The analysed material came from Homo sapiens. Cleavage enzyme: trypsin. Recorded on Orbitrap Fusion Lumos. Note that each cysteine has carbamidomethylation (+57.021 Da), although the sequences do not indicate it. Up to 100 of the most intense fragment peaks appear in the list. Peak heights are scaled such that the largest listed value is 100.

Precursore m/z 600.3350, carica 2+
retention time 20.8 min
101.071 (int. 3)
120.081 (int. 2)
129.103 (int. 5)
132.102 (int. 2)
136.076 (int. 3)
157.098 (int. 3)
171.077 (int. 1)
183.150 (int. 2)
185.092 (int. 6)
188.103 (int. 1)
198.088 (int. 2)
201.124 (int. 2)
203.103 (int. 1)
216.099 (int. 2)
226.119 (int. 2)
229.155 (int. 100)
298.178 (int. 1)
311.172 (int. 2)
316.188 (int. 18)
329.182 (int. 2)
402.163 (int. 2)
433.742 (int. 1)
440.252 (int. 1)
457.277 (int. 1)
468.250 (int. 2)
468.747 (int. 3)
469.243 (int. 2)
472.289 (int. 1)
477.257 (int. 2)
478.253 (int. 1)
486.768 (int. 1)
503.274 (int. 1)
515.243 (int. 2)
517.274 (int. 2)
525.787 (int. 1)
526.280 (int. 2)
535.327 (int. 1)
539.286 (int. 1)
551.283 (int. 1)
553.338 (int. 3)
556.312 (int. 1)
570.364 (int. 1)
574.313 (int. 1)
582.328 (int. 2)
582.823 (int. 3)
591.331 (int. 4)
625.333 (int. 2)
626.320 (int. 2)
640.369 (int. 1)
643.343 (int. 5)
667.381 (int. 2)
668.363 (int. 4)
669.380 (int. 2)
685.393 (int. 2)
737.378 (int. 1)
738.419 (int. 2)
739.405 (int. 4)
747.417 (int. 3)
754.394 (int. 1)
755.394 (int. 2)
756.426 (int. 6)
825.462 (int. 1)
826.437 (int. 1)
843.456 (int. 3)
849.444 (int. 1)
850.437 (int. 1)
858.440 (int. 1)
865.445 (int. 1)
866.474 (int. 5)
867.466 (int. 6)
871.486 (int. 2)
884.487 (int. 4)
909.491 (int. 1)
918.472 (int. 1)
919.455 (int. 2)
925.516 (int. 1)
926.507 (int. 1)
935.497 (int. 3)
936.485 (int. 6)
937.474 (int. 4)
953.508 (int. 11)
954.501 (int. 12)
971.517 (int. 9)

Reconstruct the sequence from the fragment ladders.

The precursor ion at m/z 600.3350 carries charge 2+, so its neutral mass is 1198.655 Da.

In the y series, reading runs from the C-terminus and begins at water plus a proton (19.018):
y1 132.102: +113.084 = L/I
y2 229.155: +97.053 = P
y3 316.188: +87.033 = S
y(n) 871.486: +555.298 = a gap (residues unknown)
Whole peptide (MH+) minus the last y ion: 328.18 = a gap (residues unknown)

b series, reading in from the N-terminus, initial value a proton (1.007):
b2 216.099: +215.092 = a gap that fits N + T, or Q + S (order open)
b3 329.182: +113.083 = L/I
b4 457.277: +128.095 = K
b5 570.364: +113.087 = L/I
b6 685.393: +115.029 = D
b7 756.426: +71.033 = A
b8 884.487: +128.061 = Q
b9 971.517: +87.030 = S
Final b -> MH+ less water: 210.14 = a gap that fits L/I + P (order open)

That gives [215.092]LKLDAQSPL; these steps do not settle the rest. Any L could be I.

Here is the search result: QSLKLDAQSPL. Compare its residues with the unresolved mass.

QS accounts for the 215.092 gap (calc. 215.091).
Calculated mass 1198.656 Da; observed 1198.655 Da.

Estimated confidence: near certain
Annotation: a1 101.071 | y1 132.102 | int. SP-CO 157.098 | int. SP 185.092 | a2 188.103 | b2-H2O 198.088 | int. SL 201.124 | b2 216.099 | y2 229.155 | y3-H2O 298.178 | b3-H2O 311.172 | y3 316.188 | b3 329.182 | int. DAQS 402.163 | b8-H2O 2+ 433.742 | b4-NH3 440.252 | b4 457.277 | b9-H2O 2+ 477.257 | b10-H2O 2+ 525.787 | b10-NH3 2+ 526.280 | b5-NH3 553.338 | b5 570.364 | prec-H2O 2+ 591.331 | b6-H2O 667.381 | b6-NH3 668.363 | b6 685.393 | b7-H2O 738.419 | b7-NH3 739.405 | b7 756.426 | b8-H2O 866.474 | b8-NH3 867.466 | y8 871.486 | b8 884.487 | b9-H2O 953.508 | b9-NH3 954.501 | b9 971.517